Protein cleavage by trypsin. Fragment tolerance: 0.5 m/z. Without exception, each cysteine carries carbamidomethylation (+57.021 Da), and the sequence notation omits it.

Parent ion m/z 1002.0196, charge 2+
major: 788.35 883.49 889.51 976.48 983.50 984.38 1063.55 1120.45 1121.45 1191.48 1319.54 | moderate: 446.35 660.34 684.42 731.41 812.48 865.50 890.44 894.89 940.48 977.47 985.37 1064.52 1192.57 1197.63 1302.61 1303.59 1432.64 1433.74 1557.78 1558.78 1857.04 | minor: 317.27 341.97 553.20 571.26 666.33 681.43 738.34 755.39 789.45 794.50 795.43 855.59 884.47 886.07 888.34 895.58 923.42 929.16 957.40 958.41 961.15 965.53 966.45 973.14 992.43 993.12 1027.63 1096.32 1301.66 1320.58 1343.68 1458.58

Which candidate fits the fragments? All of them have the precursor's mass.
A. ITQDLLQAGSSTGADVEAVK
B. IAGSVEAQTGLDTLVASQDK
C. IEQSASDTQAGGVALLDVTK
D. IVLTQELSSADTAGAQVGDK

A: ITQDLLQAGSSTGADVEAVK. The counts of b and y ions that match are 23 for A, 4 for B, 3 for C and 7 for D.

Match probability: 0.99
Assignments: 1120.45 y12; 1191.48 y13; 1063.55 y11; 1121.45 y12 13C; 1319.54 y14; 788.35 y8; 976.48 y10; 883.49 b8; 889.51 y9; 1192.57 y13 13C; 684.42 b6; 894.89 y18++; 940.48 b9; 660.34 y6; 1064.52 y11 13C; 1302.61 y14-NH3; 1303.59 y14-NH3 13C; 1433.74 y15 13C; 446.35 y4; 1432.64 y15; 865.50 b8-H2O; 812.48 b7; 1857.04 b19; 977.47 y10 13C; 1557.78 b16; 1197.63 b12-H2O; 731.41 y7; 1558.78 b16 13C; 890.44 y9 13C; 1458.58 b15; 855.59 a8; 1343.68 b14; 993.12 precursor-H2O++; 789.45 y8 13C; 958.41 y10-H2O; 1027.63 b10; 794.50 b7-H2O; 571.26 b5; 1320.58 y14 13C; 317.27 y3; 923.42 b9-NH3; 886.07 y18-H2O++; 1301.66 y14-H2O; 666.33 b6-H2O; 553.20 b5-H2O; 884.47 b8 13C